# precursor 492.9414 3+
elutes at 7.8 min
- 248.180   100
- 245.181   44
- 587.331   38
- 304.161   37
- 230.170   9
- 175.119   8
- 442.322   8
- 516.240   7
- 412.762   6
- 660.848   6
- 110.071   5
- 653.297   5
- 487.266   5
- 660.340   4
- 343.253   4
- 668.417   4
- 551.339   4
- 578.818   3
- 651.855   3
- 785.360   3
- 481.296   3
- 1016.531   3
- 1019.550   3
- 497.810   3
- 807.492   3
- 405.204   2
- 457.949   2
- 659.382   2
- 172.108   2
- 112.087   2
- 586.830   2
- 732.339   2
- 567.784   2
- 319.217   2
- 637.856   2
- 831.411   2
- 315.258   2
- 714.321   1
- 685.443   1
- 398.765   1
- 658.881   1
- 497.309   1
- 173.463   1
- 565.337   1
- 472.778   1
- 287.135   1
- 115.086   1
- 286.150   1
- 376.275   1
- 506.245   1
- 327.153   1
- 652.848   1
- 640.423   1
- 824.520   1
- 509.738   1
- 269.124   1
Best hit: (tmt)-IVPERHPDER [almost certain]
Mods: a TMT 6/10/11-plex tag on the N-terminus | Calculated mass: 1475.8048 Da | Error: -1.6 ppm | Matched intensity: 46% | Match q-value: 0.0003 | Protein: RHO1 GDP-GTP exchange protein 1-like protein (CTHT_0008080, G0RZY6) | Protein positions: 259-268 | Measured neutral mass: 1475.802 Da | Order not fixed by the main ion series: P3-E4, P7-D8
Assigned peaks:
- 248.180   100 [unassigned]
- 245.181   44 [unassigned]
- 587.331   38 [b8^2+]
- 304.161   37 [y2]
- 230.170   9 [whole tag]
- 175.119   8 [y1]
- 442.322   8 [b2]
- 516.240   7 [y4]
- 412.762   6 [b5^2+]
- 660.848   6 [unassigned]
- 110.071   5 [immonium H]
- 653.297   5 [y5]
- 487.266   5 [precursor-NH3^3+]
- 660.340   4 [unassigned]
- 343.253   4 [b1]
- 668.417   4 [b4]
- 551.339   4 [unassigned]
- 578.818   3 [b8-NH3^2+]
- 651.855   3 [b9^2+]
- 785.360   3 [unassigned]
- 481.296   3 [b6^2+]
- 1016.531   3 [unassigned]
- 1019.550   3 [unassigned]
- 497.810   3 [unassigned]
- 807.492   3 [b5-NH3]
- 405.204   2 [y6^2+]
- 457.949   2 [unassigned]
- 659.382   2 [unassigned]
- 172.108   2 [unassigned]
- 112.087   2 [immonium R-NH3]
- 586.830   2 [unassigned]
- 732.339   2 [int PERHPD]
- 567.784   2 [y9^2+]
- 319.217   2 [unassigned]
- 637.856   2 [unassigned]
- 831.411   2 [unassigned]
- 315.258   2 [a1]
- 714.321   1 [unassigned]
- 685.443   1 [unassigned]
- 398.765   1 [unassigned]
- 658.881   1 [unassigned]
- 497.309   1 [unassigned]
- 173.463   1 [unassigned]
- 565.337   1 [unassigned]
- 472.778   1 [b6-NH3^2+]
- 287.135   1 [y2-NH3]
- 115.086   1 [unassigned]
- 286.150   1 [y2-H2O]
- 376.275   1 [unassigned]
- 506.245   1 [int RHPD]
- 327.153   1 [y5^2+]
- 652.848   1 [unassigned]
- 640.423   1 [a4]
- 824.520   1 [b5]
- 509.738   1 [y8-NH3^2+]
- 269.124   1 [unassigned]

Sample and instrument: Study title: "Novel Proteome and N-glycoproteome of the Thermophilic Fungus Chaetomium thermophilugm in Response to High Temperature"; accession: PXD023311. The specimen is from Thermochaetoides thermophila. Conditions of this sample: strain: CGMCC 3.17990; material: mycelium; medium: CCM medium; time: 3 days growth; temperature: 30, 50 and 55 °C mixed in one TMT set; fraction: 8. The peptides result from digestion with trypsin. Recorded with HCD fragmentation (instrument: Q Exactive Plus).